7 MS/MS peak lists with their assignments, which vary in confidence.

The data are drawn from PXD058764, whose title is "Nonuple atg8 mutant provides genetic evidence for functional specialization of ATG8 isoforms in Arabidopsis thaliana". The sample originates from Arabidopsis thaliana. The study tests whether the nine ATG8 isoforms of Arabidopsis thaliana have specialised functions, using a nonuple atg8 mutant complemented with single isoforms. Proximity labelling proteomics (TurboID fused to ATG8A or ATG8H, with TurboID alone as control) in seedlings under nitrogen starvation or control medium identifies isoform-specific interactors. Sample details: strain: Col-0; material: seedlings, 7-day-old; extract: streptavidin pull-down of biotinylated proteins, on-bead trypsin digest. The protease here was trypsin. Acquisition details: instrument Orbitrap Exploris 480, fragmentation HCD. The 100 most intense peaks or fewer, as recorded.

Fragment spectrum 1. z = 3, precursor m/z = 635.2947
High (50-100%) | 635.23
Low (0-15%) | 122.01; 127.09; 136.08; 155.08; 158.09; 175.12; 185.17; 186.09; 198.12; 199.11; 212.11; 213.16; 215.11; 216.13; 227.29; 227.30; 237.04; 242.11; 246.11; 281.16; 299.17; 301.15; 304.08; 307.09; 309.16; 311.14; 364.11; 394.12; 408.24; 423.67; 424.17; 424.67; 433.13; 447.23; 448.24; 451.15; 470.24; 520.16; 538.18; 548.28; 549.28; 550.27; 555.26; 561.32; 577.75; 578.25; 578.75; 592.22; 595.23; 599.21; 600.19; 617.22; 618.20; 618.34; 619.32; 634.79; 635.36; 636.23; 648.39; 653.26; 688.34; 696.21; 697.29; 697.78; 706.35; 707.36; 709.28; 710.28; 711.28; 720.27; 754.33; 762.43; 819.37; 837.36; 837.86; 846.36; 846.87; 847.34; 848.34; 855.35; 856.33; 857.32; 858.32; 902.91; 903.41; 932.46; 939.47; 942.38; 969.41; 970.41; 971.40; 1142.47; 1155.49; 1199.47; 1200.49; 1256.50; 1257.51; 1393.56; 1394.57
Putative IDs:
1. VLGQLHGGP(ox)SSC(mmts)SATGTNR, probability 75%
Fragment annotation:
175.12: y1
447.23: y4
548.28: y5
619.32: y6
706.35: y7
855.35: y8
942.38: y9
1142.47: y11
1199.47: y12
1256.50: y13
1393.56: y14
697.29: y14^2
846.36: y17^2
902.91: y18^2
213.16: b2
648.39: b6
762.43: b8
158.09: y1-NH3
215.11: y4-H2O^2
301.15: y6-H2O^2
688.34: y7-H2O
837.36: y17-H2O^2
185.17: a2
299.17: int. LGQ
448.24: y4 13C
549.28: y5 13C
697.78: y14^2 13C
837.86: y17-H2O^2 13C
846.87: y17^2 13C
903.41: y18^2 13C
1257.51: y13 13C
1394.57: y14 13C

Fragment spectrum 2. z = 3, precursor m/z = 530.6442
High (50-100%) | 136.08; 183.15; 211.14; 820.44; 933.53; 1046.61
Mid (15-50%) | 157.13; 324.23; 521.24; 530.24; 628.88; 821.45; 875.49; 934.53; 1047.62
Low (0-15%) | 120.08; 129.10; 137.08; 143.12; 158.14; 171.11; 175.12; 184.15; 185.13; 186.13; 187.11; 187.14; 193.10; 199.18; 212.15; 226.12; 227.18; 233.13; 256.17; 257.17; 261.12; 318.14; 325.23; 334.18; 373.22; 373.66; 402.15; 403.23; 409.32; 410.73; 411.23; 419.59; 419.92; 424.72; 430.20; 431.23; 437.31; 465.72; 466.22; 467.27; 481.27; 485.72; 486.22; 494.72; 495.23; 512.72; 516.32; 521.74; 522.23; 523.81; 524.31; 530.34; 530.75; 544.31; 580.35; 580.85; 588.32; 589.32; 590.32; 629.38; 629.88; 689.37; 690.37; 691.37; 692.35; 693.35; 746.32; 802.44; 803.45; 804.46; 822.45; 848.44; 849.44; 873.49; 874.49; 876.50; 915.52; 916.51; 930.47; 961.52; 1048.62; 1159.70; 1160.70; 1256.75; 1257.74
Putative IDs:
1. IGYPIIIKPT(-h2o)HGGGGK, probability 75%
Fragment annotation:
692.35: y8
820.44: y9
410.73: y9^2
933.53: y10
467.27: y10^2
1046.61: y11
523.81: y11^2
1159.70: y12
580.35: y12^2
1256.75: y13
628.88: y13^2
419.59: y13^3
171.11: b2
334.18: b3
431.23: b4
544.31: b5
129.10: y1-H2O
187.11: y2-NH3
802.44: y9-H2O
915.52: y10-H2O
143.12: a2
403.23: a4
516.32: a5
183.15: int. PI-CO
199.18: int. II-CO
211.14: int. PI
227.18: int. II
233.13: int. YP-CO
261.12: int. YP
318.14: int. GYP
324.23: int. PII
437.31: int. PIII
136.08: Y immonium
137.08: Y immonium 13C
184.15: int. PI-CO 13C
212.15: int. PI 13C
325.23: int. PII 13C
411.23: y9^2 13C
419.92: y13^3 13C
524.31: y11^2 13C
580.85: y12^2 13C
629.38: y13^2 13C
629.88: y13^2 13C2
693.35: y8 13C
821.45: y9 13C
822.45: y9 13C2
934.53: y10 13C
1047.62: y11 13C
1048.62: y11 13C2
1160.70: y12 13C
1257.74: y13 13C

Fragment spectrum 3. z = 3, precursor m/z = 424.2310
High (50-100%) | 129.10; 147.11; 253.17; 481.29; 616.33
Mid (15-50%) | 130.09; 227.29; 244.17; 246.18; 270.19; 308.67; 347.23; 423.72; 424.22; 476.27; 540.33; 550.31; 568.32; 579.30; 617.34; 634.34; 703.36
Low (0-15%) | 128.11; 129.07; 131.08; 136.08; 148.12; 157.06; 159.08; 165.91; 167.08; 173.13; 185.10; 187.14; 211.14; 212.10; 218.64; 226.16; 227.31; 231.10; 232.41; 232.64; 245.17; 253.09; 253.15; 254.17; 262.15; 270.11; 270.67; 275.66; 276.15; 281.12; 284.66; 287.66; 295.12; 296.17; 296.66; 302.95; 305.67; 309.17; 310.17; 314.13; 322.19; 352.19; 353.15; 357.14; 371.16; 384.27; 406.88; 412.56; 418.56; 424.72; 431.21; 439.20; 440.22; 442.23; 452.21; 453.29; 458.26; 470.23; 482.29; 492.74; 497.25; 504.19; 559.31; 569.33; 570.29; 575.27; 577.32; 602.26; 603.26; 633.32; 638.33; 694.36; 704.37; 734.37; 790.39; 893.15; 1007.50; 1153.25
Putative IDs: no reliable match

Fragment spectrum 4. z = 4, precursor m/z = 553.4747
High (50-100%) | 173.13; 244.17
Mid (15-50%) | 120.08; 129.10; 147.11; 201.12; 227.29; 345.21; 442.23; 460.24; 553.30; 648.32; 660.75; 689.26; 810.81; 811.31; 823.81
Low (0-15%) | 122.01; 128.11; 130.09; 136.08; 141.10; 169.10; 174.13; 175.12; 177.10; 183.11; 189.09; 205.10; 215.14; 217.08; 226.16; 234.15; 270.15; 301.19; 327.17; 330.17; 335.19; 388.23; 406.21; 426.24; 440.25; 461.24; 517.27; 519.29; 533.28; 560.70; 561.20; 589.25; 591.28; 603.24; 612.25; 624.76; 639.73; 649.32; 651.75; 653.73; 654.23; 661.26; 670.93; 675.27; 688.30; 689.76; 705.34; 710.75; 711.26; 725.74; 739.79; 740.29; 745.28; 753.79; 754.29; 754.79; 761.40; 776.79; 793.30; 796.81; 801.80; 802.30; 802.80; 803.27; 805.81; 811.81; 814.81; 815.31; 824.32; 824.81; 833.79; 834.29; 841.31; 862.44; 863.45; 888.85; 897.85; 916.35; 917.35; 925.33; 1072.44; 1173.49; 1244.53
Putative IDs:
1. SLSELEMFTEDGENMDTPK + a calcium ion in place of two protons (+37.947 Da) (site open), probability 90%
Fragment annotation:
147.11: y1
244.17: y2
345.21: y3
460.24: y4
591.28: y5
776.79: y13^2
841.31: y14^2
897.85: y15^2
201.12: b2
129.10: y1-H2O
130.09: y1-NH3
226.16: y2-H2O
442.23: y4-H2O
688.30: y6-NH3
888.85: y15-H2O^2
183.11: b2-H2O
270.15: b3-H2O
173.13: a2
330.17: int. LSE
120.08: F immonium
174.13: a2 13C
461.24: y4 13C

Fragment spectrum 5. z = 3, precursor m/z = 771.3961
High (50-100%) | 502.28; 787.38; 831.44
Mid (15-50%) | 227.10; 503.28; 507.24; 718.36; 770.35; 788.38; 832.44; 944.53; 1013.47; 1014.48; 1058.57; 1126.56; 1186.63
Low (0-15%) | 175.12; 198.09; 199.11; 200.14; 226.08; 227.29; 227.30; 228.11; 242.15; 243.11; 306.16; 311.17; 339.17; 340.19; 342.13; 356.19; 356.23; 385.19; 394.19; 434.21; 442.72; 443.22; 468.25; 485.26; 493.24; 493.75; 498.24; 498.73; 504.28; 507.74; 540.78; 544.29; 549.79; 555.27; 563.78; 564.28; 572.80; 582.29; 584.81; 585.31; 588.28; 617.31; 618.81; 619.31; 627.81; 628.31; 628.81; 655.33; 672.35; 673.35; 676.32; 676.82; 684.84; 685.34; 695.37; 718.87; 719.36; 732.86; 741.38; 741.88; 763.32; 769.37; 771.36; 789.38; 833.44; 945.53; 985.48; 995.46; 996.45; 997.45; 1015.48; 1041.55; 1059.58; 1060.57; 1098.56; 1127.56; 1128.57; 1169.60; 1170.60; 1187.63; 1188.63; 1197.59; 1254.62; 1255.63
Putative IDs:
1. QAK(me2)GMQDPEIQNILTDPVMR, probability 70%
Fragment annotation:
175.12: y1
306.16: y2
502.28: y4
617.31: y5
718.36: y6
831.44: y7
944.53: y8
1058.57: y9
1186.63: y10
356.23: b3
544.29: b5
672.35: b6
787.38: b7
394.19: b7^2
442.72: b8^2
1013.47: b9
507.24: b9^2
1126.56: b10
563.78: b10^2
1254.62: b11
627.81: b11^2
684.84: b12^2
741.38: b13^2
485.26: y4-NH3
1169.60: y10-NH3
584.81: y10-H2O^2
655.33: b6-NH3
769.37: b7-H2O
385.19: b7-H2O^2
434.21: b8-NH3^2
995.46: b9-H2O
996.45: b9-NH3
498.24: b9-H2O^2
498.73: b9-NH3^2
555.27: b10-NH3^2
618.81: b11-H2O^2
676.32: b12-NH3^2
732.86: b13-NH3^2
985.48: a9
1098.56: a10
199.11: int. PE-CO
227.10: int. PE
242.15: int. IQ
243.11: int. QN
340.19: int. PEI
342.13: int. DPE
356.19: int. IQN
468.25: int. PEIQ
582.29: int. PEIQN
695.37: int. PEIQNI
228.11: int. PE 13C
443.22: b8^2 13C
503.28: y4 13C
507.74: b9^2 13C
564.28: b10^2 13C
585.31: y10-H2O^2 13C
619.31: b11-H2O^2 13C
628.31: b11^2 13C
628.81: b11^2 13C2
673.35: b6 13C
676.82: b12-NH3^2 13C
685.34: b12^2 13C
719.36: y6 13C
741.88: b13^2 13C
788.38: b7 13C
789.38: b7 13C2
832.44: y7 13C
833.44: y7 13C2
945.53: y8 13C
997.45: b9-NH3 13C
1014.48: b9 13C
1015.48: b9 13C2
1059.58: y9 13C
1127.56: b10 13C
1128.57: b10 13C2
1170.60: y10-NH3 13C
1187.63: y10 13C
1255.63: b11 13C

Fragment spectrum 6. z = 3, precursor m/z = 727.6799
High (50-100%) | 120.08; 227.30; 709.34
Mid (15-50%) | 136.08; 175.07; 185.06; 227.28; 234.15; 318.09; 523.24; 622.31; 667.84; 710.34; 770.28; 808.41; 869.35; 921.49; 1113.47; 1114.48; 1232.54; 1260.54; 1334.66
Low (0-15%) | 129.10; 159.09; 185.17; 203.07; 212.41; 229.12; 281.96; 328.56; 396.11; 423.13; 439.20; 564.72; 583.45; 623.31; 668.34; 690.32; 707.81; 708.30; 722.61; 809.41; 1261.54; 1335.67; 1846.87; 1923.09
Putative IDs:
1. DSDLTTDVPFFLVSVSSDSK with a sodium ion in place of a proton (+21.982 Da); the site is not settled, probability 90%
Fragment annotation:
234.15: y2
523.24: y5
622.31: y6
709.34: y7
808.41: y8
921.49: y9
203.07: b2
770.28: b7
869.35: b8
1113.47: b10
1260.54: b11
129.10: y1-H2O
185.06: b2-H2O
175.07: a2
1232.54: a11
120.08: F immonium
623.31: y6 13C
710.34: y7 13C
809.41: y8 13C
1114.48: b10 13C
1261.54: b11 13C

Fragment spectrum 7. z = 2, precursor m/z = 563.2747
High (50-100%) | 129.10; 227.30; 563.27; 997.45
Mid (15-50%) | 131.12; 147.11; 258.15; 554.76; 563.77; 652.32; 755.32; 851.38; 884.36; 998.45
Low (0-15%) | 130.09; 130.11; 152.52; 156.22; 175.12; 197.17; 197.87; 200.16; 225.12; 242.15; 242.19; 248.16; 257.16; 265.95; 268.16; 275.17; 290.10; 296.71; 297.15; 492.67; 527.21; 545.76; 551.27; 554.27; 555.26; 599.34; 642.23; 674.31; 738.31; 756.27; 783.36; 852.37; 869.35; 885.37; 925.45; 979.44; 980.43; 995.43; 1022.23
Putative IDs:
1. KLEIDDDQK and a sodium ion in place of a proton (+21.982 Da), position not fixed by the fragments, probability 90%
Fragment annotation:
147.11: y1
275.17: y2
527.21: y4
642.23: y5
755.32: y6
884.36: y7
997.45: y8
242.19: b2
599.34: b5
851.38: b7
979.44: b8
129.10: y1-H2O
130.09: y1-NH3
257.16: y2-H2O
258.15: y2-NH3
554.27: precursor-H2O^2
554.76: precursor-NH3^2
563.27: precursor^2
130.11: y1-H2O 13C
555.26: precursor-NH3^2 13C
563.77: precursor^2 13C
852.37: b7 13C
885.37: y7 13C
980.43: b8 13C
998.45: y8 13C